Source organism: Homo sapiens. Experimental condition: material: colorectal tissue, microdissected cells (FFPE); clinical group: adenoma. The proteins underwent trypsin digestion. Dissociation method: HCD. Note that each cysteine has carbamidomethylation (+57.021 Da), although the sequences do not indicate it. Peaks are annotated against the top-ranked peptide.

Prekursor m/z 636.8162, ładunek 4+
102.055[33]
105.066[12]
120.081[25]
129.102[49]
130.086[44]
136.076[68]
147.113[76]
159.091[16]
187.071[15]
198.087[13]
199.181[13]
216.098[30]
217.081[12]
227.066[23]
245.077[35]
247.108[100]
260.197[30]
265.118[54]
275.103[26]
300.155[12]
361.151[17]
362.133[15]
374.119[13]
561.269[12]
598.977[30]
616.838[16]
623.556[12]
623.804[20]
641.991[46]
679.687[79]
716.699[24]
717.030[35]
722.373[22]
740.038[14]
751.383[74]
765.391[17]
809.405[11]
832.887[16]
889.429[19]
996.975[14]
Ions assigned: 147.113 is y1 +K, 260.197 is y2 +I, 616.838 is y10++, 598.977 is y14+++, 641.991 is y15+++ +E, 679.687 is y16+++ +L, 722.373 is y17+++ +Q, 751.383 is y18+++ +S, 129.102 is y1-H2O, 130.086 is y1-NH3, 275.103 is b2-H2O, 362.133 is b3-H2O, 102.055 is a1, 265.118 is a2, 198.087 is int SQ-H2O, 216.098 is int SQ, 217.081 is int DE-CO, 227.066 is int DE-H2O, 245.077 is int DE, 136.076 is immonium Y
Best match: EYSQLEQRYDNLRDEMTIIK (confidence 0.90)
Modified residues: none
Elemental formula: C109H174N30O38S
Matched intensity: 65%
Cleavages seen: 8 of 19